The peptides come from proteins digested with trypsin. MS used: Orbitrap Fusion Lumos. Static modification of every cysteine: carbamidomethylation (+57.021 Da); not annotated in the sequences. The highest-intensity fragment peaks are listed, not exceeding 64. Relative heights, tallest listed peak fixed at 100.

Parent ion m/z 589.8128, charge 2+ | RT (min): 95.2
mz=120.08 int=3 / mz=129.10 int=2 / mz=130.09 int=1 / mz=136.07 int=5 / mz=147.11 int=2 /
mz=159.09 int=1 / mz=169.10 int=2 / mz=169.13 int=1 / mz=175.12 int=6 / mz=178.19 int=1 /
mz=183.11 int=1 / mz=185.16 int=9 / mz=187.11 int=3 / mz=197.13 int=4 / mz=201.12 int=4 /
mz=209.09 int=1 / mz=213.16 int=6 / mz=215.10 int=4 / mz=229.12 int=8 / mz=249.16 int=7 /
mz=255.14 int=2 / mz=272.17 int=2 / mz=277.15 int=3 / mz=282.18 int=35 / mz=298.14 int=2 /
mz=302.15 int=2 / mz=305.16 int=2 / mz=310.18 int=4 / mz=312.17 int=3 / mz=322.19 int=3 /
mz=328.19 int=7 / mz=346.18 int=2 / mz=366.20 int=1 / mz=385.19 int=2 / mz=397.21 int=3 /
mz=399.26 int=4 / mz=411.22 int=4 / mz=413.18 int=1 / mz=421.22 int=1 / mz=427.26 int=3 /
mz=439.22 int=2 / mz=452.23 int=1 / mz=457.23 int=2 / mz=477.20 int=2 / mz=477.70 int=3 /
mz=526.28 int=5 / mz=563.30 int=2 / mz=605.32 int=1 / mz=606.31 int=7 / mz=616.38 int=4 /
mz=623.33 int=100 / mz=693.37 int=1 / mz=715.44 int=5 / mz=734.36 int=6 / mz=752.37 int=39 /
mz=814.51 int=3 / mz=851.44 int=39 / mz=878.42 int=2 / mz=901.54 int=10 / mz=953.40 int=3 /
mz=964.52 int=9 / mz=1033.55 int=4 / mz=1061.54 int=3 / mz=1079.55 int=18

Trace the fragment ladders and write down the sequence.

The 2+ precursor at m/z 589.8128 corresponds to a neutral mass of 1177.611 Da.

We read the y series from the C-terminus, starting from water plus a proton (19.018):
y1 175.12: +156.10 = R
y2 322.19: +147.07 = F
y4 526.28: +204.09 = possibly F + G (order not shown)
y5 623.33: +97.05 = P
y6 752.37: +129.04 = E
y7 851.44: +99.07 = V
y8 964.52: +113.08 = L/I
y9 1079.55: +115.03 = possibly D
From the last y ion to the whole peptide (MH+): 99.07 = V

b ladder (N-terminus first), start = proton (1.007):
b2 215.10: +214.09 = possibly D + V (order not shown)
b3 328.19: +113.09 = L/I
b4 427.26: +99.07 = V

Combined: V{115.03}LVEP{204.09}FR. These steps give only the mass of each gap. I and L are not distinguished.

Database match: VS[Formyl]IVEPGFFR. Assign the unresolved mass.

The gap of 115.03 is S[Formyl], calculated 115.027.
The gap of 204.09 is GF, calculated 204.090.
Whole peptide: calculated 1177.613 Da, measured 1177.611.

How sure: 0.90
Ion assignments: 120.08 = imm F, 175.12 = y1, 185.16 = internal-IV-CO, 187.11 = a2, 201.12 = internal-S[Formyl]I-CO, 213.16 = internal-IV, 215.10 = b2, 229.12 = internal-S[Formyl]I, 302.15 = internal-PGF, 305.16 = y2-NH3, 310.18 = b3-H2O, 312.17 = y5²⁺, 322.19 = y2, 328.19 = b3, 399.26 = a4, 427.26 = b4, 452.23 = y3-NH3, 457.23 = internal-S[Formyl]IVE, 526.28 = y4, 606.31 = y5-NH3, 623.33 = y5, 734.36 = y6-H2O, 752.37 = y6, 851.44 = y7, 964.52 = y8, 1061.54 = y9-H2O, 1079.55 = y9